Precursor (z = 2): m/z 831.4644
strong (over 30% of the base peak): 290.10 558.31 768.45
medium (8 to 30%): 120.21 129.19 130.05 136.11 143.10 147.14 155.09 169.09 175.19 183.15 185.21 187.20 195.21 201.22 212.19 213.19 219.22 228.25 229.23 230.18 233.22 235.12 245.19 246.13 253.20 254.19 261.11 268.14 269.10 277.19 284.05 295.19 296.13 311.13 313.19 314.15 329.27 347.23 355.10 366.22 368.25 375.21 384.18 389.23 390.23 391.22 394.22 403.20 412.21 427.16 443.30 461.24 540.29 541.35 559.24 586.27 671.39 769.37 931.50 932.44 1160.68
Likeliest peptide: AAFIVTQYPLPNTVK
Match probability: 99%
Modified residues: none
Chemical formula: C79H124N18O21
Mass error: -2.8 ppm
Bonds covered: 12 of 14
Protein match: Receptor-type tyrosine-protein phosphatase kappa (PTPRK, Q15262)
Location: 1242-1256
Protein's organism: Homo sapiens
Order not shown by the fragments: T6-Q7
Fragment ions: y1 (147.14), y2 (246.13), y3 (347.23), y4 (461.24), y5 (558.31), y6 (671.39), y7 (768.45), y8 (931.50), y10 (1160.68), b2 (143.10), b3 (290.10), b4 (403.20), y2-18 (228.25), y5-18 (540.29), a4 (375.21), immonium F (120.21), immonium Y (136.11), y5 M+1 (559.24), y7 M+1 (769.37), y8 M+1 (932.44)

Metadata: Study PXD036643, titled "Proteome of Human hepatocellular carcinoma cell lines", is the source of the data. Origin (species): Homo sapiens. The sample: run type: fraction series; strain: HCCLM3; material: cultured cells; health: hepatocellular carcinoma; medium: DMEM with 10% fetal bovine serum; extract: whole-cell lysate tryptic peptides, high-pH reversed-phase fractionated; fraction: 1. Protein digestion was performed with trypsin. Peptides were fragmented with HCD and the spectra were recorded on Q Exactive HF. Fragment m/z values are accurate only to about 0.5.